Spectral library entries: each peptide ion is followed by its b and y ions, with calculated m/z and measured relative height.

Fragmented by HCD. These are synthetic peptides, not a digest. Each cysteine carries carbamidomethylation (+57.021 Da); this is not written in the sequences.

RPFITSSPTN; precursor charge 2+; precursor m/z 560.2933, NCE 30
133.061 39 y1+
234.108 7 y2+
254.161 2 b2+
308.184 3 b5++
331.161 53 y3+
395.216 1 b7++
401.230 2 b3+
418.193 6 y4+
443.743 1 b8++
494.267 5 b9++
505.225 1 y5+
514.314 15 b4+
606.273 1 y6+
615.361 9 b5+
702.393 12 b6+
789.425 100 b7+
987.526 36 b9+

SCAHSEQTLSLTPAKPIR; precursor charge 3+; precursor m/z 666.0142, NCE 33
175.119 7 y1+
248.070 5 b2+
319.107 2 b3+
341.224 34 y6++
385.256 14 y3+
391.748 10 y7++
400.653 3 b7++
451.177 8 b8++
456.166 7 b4+
491.806 3 y9++
507.719 3 b9++
513.351 8 y4+
543.198 4 b5+
551.235 7 b10++
584.388 12 y5+
598.872 1 y11++
658.301 3 b12++
672.241 6 b6+
681.441 100 y6+
727.422 1 y13++
770.938 2 y14++
782.488 25 y7+
800.299 11 b7+
839.468 2 y15++
874.986 2 y16++
895.572 10 y8+
901.347 18 b8+
982.604 21 y9+
1014.431 6 b9+
1095.688 3 y10+
1101.463 8 b10+
1214.547 2 b11+
1315.595 2 b12+

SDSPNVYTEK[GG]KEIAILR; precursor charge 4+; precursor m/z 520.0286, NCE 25
175.119 5 y1+
203.066 38 b2+
288.203 5 y2+
290.098 8 b3+
401.287 12 y3+
438.930 5 y10+++
472.324 16 y4+
493.284 6 y11+++
501.194 12 b5+
526.307 4 y12+++
542.846 14 y8++
585.408 5 y5+
596.672 66 y14+++
600.262 18 b6+
607.367 13 y9++
625.683 100 y15+++
657.891 90 y10++
664.025 3 y16+++
714.451 8 y6+
739.422 69 y11++
788.956 14 y12++
845.978 17 y13++
894.504 4 y14++

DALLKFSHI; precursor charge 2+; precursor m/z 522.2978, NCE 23
132.102 68 y1+
187.071 7 b2+
269.161 3 y2+
300.155 20 b3+
316.182 1 y5++
356.193 2 y3+
372.724 2 y6++
413.239 7 b4+
429.266 20 y7++
456.751 69 b8++
464.784 10 y8++
503.261 7 y4+
631.356 20 y5+
688.403 1 b6+
744.440 20 y6+
775.435 5 b7+
857.524 6 y7+
912.494 100 b8+

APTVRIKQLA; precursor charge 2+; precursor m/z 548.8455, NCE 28
169.097 12 b2+
203.139 19 y2+
270.145 6 b3+
331.198 11 y3+
369.213 2 b4+
383.750 3 b7++
447.780 51 b8++
459.293 5 y4+
464.801 5 y8++
504.322 100 b9++
513.327 69 y9++
525.314 6 b5+
572.377 2 y5+
638.398 6 b6+
728.478 5 y6+
766.493 30 b7+
827.546 4 y7+
894.552 15 b8+
928.594 15 y8+
1025.647 2 y9+

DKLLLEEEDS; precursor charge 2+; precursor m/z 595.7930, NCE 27
106.050 56 y1+
221.077 98 y2+
244.129 30 b2+
350.119 22 y3+
356.716 2 b6++
357.213 38 b3+
421.237 3 b7++
470.297 100 b4+
479.162 26 y4+
485.758 2 b8++
543.272 3 b9++
583.381 80 b5+
608.205 28 y5+
712.424 42 b6+
721.289 28 y6+
834.373 5 y7+
841.467 26 b7+
947.457 5 y8+
970.509 29 b8+
1085.536 30 b9+

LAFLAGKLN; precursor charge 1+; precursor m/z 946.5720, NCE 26
332.197 50 b3+
374.240 12 y3+
431.261 43 y4+
445.281 26 b4+
502.298 35 y5+
516.318 31 b5+
573.340 30 b6+
701.434 47 b7+
762.451 13 y7+
814.519 100 b8+

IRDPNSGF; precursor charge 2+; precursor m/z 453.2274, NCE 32
166.086 100 y1+
223.108 32 y2+
270.192 7 b2+
298.661 5 b5++
310.140 4 y3+
385.219 35 b3+
482.272 4 b4+
596.315 47 b5+
683.347 21 b6+
740.369 44 b7+
792.363 7 y7+

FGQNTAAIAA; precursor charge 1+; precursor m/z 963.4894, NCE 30
333.156 78 b3+
447.199 50 b4+
548.246 34 b5+
619.283 36 b6+
690.321 100 b7+
803.405 32 b8+

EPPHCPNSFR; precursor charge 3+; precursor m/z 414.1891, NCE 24
175.119 8 y1+
205.113 2 y3++
310.661 18 y5++
322.187 16 y2+
390.677 4 y6++
409.219 61 y3+
459.206 31 y7++
507.732 100 y8++
523.262 23 y4+
556.259 4 y9++
620.315 26 y5+
780.346 21 y6+
917.405 2 y7+